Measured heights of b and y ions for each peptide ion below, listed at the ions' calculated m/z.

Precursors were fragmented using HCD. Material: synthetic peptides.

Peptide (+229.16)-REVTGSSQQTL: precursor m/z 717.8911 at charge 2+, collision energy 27
132.10 40 y1
233.15 170 y2
361.21 60 y3
386.27 30 b1
430.25 20 b6 2+
473.76 20 b7 2+
489.27 20 y4
515.31 40 b2
537.79 180 b8 2+
601.82 919 b9 2+
614.38 70 b3
652.34 999 b10 2+
715.43 50 b4
772.45 20 b5
821.40 30 y8
859.48 20 b6
946.52 30 b7
1074.57 80 b8
1202.63 60 b9

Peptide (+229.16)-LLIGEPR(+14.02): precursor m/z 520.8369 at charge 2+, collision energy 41
189.13 340 y1
286.19 999 y2
343.25 360 b1
456.34 280 b2
472.25 40 y4
569.42 70 b3
585.34 20 y5
626.44 120 b4
698.42 30 y6
755.49 60 b5

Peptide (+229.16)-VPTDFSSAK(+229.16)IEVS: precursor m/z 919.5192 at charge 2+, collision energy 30
329.24 999 b1
426.29 10 b2
527.34 20 b3
642.37 220 b4
696.40 140 b9 2+
752.94 140 b10 2+
755.40 70 y12 2+
789.43 20 b5
804.50 50 y5
817.46 400 b11 2+
867.00 260 b12 2+
875.54 30 y6
962.57 30 y7
963.50 20 b7
1034.54 10 b8
1049.60 40 y8
1196.67 100 y9
1509.80 220 y12

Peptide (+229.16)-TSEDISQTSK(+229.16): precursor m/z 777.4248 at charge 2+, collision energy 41
331.22 220 b1
376.28 230 y1
418.25 50 b2
463.31 230 y2
547.29 160 b3
564.36 180 y3
662.32 999 b4
692.41 130 y4
775.40 160 b5
779.45 310 y5
862.44 130 b6
892.53 210 y6
990.49 140 b7
1007.56 40 y7
1091.54 70 b8
1223.63 50 y9

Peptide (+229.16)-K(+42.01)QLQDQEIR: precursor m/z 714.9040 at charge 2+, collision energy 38
175.12 829 y1
288.20 999 y2
400.28 899 b1
417.25 40 y3
442.76 30 b5 2+
528.33 380 b2
545.30 759 y4
641.42 190 b3
660.33 50 y5
769.48 120 b4
788.39 30 y6
884.50 220 b5
901.47 40 y7
1012.56 50 b6
1029.53 40 y8
1141.61 30 b7

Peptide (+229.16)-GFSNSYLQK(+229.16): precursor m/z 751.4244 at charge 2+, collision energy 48
287.19 999 b1
376.28 619 y1
434.26 470 b2
491.28 20 y6 2+
504.33 300 y2
521.29 310 b3
608.33 70 y8 2+
617.42 150 y3
635.34 629 b4
722.37 480 b5
780.48 50 y4
885.43 180 b6
998.51 40 b7
1126.57 20 b8

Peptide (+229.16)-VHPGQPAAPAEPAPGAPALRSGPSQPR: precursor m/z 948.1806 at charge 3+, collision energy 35
175.12 30 y1
272.17 45 y2
329.24 373 b1
374.72 60 b5 2+
423.25 15 b6 2+
458.76 60 b7 2+
466.30 552 b2
494.28 89 b8 2+
578.33 30 b10 2+
583.33 45 y11 2+
584.32 15 y5
620.37 45 b4
641.34 45 y6
642.85 45 b11 2+
691.37 15 b12 2+
695.88 104 y14 2+
728.37 45 y7
748.43 194 b5
779.93 611 y16 2+
844.45 30 y17 2+
879.97 15 y18 2+
916.52 60 b7
928.49 283 y19 2+
964.01 75 y20 2+
987.56 134 b8
999.53 45 y21 2+
1048.06 537 y22 2+
1112.09 60 y23 2+
1140.60 179 y24 2+
1155.65 15 b10
1165.64 30 y11
1189.12 999 y25 2+
1257.65 179 y26 2+
1284.69 104 b11
1334.71 30 b26 2+
1390.76 30 y14
1452.78 15 b13
1558.84 45 y16